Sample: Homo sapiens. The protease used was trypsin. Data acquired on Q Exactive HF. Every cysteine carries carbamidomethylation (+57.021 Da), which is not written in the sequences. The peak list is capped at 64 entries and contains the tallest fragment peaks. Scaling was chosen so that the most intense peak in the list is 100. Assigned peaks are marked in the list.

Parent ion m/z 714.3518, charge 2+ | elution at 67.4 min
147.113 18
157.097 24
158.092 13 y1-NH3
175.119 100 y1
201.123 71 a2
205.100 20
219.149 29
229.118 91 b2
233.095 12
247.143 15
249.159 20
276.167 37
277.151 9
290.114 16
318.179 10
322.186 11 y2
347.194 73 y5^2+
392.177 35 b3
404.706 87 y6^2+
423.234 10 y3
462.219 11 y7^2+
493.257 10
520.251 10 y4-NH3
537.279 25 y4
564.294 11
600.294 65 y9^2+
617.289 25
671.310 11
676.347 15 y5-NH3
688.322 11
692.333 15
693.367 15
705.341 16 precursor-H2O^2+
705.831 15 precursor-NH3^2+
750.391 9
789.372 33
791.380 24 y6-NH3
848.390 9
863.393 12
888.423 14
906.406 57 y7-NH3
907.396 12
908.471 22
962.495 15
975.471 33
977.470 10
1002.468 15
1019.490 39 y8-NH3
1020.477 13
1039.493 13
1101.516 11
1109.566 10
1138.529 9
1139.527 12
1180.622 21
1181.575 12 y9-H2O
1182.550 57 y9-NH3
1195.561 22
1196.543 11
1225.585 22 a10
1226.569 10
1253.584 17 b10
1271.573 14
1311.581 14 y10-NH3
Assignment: VEYLDDRNTFR (near certain, 99%)
Modifications: none
Molecular formula: C62H94N18O21
Error: +3.5 ppm
Matched intensity: 58%
Bonds covered: 9 of 10
Residues the ladder does not order: V1-E2